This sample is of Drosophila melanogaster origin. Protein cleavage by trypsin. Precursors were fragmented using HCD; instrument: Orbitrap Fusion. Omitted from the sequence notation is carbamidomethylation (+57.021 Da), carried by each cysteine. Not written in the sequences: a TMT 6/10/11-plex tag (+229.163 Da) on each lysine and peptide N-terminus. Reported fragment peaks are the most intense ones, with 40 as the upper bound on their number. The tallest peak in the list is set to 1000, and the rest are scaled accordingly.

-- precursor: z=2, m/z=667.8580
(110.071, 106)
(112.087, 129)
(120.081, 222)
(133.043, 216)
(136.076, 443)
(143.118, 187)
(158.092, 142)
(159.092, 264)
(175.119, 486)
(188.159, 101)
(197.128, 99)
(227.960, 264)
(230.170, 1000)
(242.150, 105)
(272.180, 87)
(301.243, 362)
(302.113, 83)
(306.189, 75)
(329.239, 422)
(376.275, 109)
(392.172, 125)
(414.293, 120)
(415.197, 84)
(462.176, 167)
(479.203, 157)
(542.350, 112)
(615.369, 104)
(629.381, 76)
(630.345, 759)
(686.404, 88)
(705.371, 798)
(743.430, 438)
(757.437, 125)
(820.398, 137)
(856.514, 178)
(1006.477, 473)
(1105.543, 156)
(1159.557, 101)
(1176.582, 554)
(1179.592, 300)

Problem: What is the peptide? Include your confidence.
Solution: VWDLISGCR (confidence 99%)

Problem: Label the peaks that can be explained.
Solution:
175.119 y1
392.172 y3
479.203 y4
705.371 y6
820.398 y7
1006.477 y8
329.239 b1
630.345 b3
743.430 b4
856.514 b5
158.092 y1-NH3
462.176 y4-NH3
301.243 a1
302.113 int(WD)
415.197 int(WDL)
112.087 imm. R-NH3
133.043 imm. C(cam)
159.092 imm. W
230.170 whole tag

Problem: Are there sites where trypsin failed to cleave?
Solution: Zero.

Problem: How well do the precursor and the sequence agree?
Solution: The calculated m/z comes out at 667.8580, for an error of -0.1 ppm.

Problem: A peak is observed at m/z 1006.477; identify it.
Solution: The signal at m/z 1006.477 is annotated y8: the last 8 residues (WDLISGCR), charge 1+.